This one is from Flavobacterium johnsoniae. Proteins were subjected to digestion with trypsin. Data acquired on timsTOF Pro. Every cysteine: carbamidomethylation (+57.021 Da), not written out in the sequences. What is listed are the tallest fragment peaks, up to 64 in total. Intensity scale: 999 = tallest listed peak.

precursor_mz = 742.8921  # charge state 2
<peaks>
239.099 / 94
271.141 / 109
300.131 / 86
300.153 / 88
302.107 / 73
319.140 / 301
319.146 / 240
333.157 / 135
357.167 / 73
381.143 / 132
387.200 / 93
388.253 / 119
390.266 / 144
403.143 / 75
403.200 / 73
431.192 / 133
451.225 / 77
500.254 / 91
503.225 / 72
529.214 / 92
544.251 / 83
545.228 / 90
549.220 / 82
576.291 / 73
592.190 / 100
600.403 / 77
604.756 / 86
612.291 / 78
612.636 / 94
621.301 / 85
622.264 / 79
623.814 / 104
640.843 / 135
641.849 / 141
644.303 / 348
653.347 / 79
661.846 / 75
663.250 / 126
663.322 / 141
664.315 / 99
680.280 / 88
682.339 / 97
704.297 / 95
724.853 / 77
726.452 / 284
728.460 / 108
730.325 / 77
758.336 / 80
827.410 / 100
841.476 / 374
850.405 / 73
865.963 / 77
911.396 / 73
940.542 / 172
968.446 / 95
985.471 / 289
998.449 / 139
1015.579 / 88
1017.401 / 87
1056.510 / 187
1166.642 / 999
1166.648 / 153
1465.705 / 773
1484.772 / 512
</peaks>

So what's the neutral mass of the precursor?
1483.770 Da, where the mass equals 2 times (m/z − 1.00728).

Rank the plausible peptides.
FGNPEVDPIQIQK
ID confidence: 99%

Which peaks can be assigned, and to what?
y10: 1166.642
precursor: 1484.772
y7: 841.476
b6: 644.303
b3: 319.140
y6: 726.452
y8: 940.542
y11^2: 640.843
y3: 388.253
b5: 545.228

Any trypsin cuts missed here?
None.